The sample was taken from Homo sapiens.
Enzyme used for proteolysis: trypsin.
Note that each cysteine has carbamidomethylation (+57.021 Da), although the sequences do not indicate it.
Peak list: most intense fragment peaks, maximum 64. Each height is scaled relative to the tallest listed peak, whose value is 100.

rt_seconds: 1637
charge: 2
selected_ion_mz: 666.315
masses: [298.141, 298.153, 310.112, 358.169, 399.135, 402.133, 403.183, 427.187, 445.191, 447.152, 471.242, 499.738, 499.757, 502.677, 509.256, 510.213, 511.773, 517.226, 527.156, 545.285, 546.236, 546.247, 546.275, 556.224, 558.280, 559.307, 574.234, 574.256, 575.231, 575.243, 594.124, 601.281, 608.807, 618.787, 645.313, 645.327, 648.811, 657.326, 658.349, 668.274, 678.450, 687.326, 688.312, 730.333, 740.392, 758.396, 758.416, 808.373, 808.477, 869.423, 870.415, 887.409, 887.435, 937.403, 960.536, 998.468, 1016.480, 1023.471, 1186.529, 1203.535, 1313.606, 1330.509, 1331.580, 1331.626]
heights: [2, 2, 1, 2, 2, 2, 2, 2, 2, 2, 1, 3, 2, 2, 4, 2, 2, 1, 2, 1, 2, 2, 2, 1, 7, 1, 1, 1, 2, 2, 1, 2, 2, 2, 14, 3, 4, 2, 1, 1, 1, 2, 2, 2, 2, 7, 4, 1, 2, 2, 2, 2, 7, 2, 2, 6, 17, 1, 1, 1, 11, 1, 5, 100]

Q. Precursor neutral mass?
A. The value is 1330.615 Da, the product of (m/z − 1.00728) and 2.

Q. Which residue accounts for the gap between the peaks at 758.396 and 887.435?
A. The peaks are 129.039 apart, matching glutamate (E) with residue mass 129.043.

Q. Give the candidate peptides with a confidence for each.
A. DTVEEIVY[Phospho]RK, probability 99%

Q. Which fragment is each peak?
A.
298.141,b3-H2O
427.187,b4-H2O
445.191,b4
471.242,internal VEEI
499.738,y7-H2O^2
546.247,y3
556.224,b5-H2O
558.280,y8^2
574.234,b5
608.807,y9^2
645.313,y4
687.326,b6
758.396,y5
869.423,y6-H2O
870.415,y6-NH3
887.435,y6
998.468,y7-H2O
1016.480,y7
1331.626,p